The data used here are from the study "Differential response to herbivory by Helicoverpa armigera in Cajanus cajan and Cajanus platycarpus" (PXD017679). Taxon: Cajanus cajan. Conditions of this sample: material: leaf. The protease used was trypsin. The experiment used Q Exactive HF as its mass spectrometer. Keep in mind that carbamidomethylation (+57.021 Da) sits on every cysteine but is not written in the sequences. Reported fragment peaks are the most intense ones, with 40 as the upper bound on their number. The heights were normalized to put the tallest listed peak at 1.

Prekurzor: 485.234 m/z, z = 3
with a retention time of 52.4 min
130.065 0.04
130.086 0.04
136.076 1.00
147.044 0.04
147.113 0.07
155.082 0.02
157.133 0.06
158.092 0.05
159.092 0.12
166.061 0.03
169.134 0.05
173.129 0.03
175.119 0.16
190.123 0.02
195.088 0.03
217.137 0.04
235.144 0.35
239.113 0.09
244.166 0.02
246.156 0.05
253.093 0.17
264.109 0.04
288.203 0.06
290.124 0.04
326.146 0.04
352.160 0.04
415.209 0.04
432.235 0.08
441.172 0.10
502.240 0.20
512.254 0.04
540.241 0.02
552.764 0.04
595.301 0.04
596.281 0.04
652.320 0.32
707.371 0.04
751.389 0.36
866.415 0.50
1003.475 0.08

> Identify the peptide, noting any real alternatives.
YVSTHDVGYWAR
Estimated confidence: 99%

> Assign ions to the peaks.
136.08	immonium Y
158.09	y(1)-NH3
159.09	immonium W
175.12	y(1)
235.14	a(2)
239.11	internal-TH
246.16	y(2)
253.09	internal-HD
326.15	internal-STH
352.16	b(6)²⁺
415.21	y(3)-NH3
432.24	y(3)
441.17	internal-STHD
502.24	y(8)²⁺
552.76	y(9)²⁺
595.30	y(4)
596.28	y(10)²⁺
652.32	y(5)
751.39	y(6)
866.42	y(7)
1003.48	y(8)

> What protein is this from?
Alpha,alpha-trehalose-phosphate synthase [UDP-forming] 6 (KK1_028237, A0A151S5E4), residues 457 to 468.

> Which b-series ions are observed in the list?
b6.

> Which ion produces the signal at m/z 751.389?
The peak at m/z 751.389 belongs to y(6), i.e. the last 6 residues (VGYWAR), charge 1+.